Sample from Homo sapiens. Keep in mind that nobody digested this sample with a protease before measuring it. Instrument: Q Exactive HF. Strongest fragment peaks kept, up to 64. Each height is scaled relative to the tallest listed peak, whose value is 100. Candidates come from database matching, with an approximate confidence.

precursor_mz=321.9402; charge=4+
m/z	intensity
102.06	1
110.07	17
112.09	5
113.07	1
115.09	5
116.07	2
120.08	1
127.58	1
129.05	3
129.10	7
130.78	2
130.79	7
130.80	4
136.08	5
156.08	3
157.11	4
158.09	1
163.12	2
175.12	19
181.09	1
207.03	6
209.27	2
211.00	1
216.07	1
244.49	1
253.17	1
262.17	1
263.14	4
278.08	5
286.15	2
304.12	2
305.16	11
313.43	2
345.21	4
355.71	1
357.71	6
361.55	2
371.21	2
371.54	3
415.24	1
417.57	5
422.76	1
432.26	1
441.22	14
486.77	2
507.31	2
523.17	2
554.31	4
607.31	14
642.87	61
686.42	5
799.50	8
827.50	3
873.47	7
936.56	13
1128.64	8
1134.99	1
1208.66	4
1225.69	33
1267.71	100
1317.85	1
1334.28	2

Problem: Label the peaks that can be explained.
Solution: 642.87 = prec++, 175.12 = y1+, 110.07 = imm. H, 441.22 = y3+, 1128.64 = y8+, 873.47 = y6+, 357.71 = b5-NH3++, 112.09 = imm. R-NH3, 136.08 = imm. Y, 554.31 = y4+, 157.11 = b2++, 827.50 = b6-NH3+, 286.15 = y2-H2O+, 486.77 = y7++, 102.06 = imm. E, 355.71 = y5++, 158.09 = y1-NH3+, 244.49 = b5+++, 422.76 = b6++

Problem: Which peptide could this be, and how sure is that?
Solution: RRVYRLHER, very high, 99%